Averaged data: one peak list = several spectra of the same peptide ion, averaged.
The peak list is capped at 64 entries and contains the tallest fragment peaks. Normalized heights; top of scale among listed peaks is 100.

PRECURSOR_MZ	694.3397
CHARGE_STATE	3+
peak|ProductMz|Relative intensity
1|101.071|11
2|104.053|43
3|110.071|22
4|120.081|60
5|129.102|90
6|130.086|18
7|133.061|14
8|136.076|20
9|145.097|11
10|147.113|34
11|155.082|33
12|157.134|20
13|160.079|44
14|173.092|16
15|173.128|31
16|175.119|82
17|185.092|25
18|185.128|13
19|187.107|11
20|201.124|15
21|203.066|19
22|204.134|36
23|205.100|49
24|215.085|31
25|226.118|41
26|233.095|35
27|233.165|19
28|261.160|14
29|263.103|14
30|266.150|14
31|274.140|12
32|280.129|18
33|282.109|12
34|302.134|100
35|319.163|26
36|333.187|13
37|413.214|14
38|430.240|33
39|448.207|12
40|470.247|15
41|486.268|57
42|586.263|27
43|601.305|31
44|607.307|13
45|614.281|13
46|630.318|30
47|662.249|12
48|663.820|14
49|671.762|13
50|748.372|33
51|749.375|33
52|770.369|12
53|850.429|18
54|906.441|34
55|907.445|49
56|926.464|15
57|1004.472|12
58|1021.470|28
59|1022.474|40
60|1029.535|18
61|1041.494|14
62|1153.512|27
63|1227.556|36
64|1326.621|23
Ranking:
1) ATAIDPSVVGEDGVYHHTGR - 99%
Mods: none | Formula: C89H137N27O31 | Calculated mass: 2079.9974 Da | Matched intensity: 24% | Backbone bonds with an ion: 10 of 19 | Protein: D-xylonate dehydratase YagF (yagF, P77596) | Location: 453-472
Peak annotations: 110.07 [imm H]; 136.08 [imm Y]; 145.10 [a2]; 155.08 [b2-H2O]; 173.09 [b2]; 175.12 [y1]; 226.12 [b3-H2O]; 333.19 [y3]; 470.25 [y4]; 607.31 [y5]; 614.28 [y11 2+]; 663.82 [y12 2+]; 770.37 [y6]; 926.46 [y8]; 1041.49 [y9]; 1153.51 [y10-NH3]; 1227.56 [y11]; 1326.62 [y12]

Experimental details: The sample comes from Escherichia coli. The fragments were produced by HCD.